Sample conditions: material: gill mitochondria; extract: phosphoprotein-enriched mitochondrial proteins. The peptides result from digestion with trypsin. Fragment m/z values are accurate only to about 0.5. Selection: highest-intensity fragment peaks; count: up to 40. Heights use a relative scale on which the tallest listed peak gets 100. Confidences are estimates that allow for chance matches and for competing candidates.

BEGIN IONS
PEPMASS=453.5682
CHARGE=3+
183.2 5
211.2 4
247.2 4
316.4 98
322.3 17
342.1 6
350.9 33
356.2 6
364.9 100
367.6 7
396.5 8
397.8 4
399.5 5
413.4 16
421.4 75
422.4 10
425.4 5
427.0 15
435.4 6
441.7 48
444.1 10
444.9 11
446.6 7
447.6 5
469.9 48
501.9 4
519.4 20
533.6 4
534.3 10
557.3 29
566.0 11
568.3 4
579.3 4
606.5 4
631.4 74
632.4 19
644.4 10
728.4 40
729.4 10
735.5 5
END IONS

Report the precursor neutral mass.
Computed: 1357.683 Da. Method: (m/z − 1.00728) × 3.

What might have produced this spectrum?
FKEYC[+57.0215]PIVFR
How sure: near certain, 99%
Not ruled out: none in contention

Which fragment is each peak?
322.3 y2, 421.4 y3, 211.2 y3^2+, 534.3 y4, 631.4 y5, 316.4 y5^2+, 396.5 y6^2+, 606.5 y9^2+, 568.3 b4, 728.4 b5, 364.9 b5^2+, 413.4 b6^2+, 469.9 b7^2+, 519.4 b8^2+, 422.4 y3 M+1, 632.4 y5 M+1, 729.4 b5 M+1

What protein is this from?
1-phosphatidylinositol-5-phosphate 4-kinase (A0A8W8M7W2), residues 86 to 95; the same sequence is also encoded elsewhere (other genes: 3).

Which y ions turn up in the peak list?
y2, y3, y4, y5, y6 and y9.